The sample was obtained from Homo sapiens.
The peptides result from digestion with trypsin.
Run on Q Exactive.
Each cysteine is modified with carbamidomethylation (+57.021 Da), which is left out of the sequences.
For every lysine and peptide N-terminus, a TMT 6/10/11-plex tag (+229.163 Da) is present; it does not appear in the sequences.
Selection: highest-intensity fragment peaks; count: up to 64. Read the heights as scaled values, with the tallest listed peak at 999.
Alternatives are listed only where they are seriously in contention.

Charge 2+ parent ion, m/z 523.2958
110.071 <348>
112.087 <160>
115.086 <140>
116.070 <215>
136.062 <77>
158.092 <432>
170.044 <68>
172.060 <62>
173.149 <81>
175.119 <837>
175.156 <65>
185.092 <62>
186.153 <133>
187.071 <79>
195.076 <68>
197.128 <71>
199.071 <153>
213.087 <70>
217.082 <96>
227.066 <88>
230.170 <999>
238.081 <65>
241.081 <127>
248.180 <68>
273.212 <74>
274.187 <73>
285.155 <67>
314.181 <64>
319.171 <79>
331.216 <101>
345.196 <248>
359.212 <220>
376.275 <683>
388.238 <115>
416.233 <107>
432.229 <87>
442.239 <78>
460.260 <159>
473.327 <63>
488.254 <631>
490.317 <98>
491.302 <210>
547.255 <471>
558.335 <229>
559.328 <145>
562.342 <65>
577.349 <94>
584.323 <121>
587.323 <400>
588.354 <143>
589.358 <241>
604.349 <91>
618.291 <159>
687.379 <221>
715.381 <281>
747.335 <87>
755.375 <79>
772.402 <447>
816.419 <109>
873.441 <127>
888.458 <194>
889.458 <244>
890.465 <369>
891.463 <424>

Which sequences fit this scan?
- EEVQGVR (confidence 0.98)

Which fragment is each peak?
175.12 = y(1), 274.19 = y(2), 558.34 = y(5), 687.38 = y(6), 359.21 = b(1), 488.25 = b(2), 587.32 = b(3), 715.38 = b(4), 772.40 = b(5), 158.09 = y(1)-NH3, 314.18 = y(3)-NH3, 442.24 = y(4)-NH3, 755.38 = b(5)-NH3, 331.22 = a(1), 460.26 = a(2), 559.33 = a(3), 285.16 = internal VQG, 112.09 = imm R-NH3, 230.17 = intact tag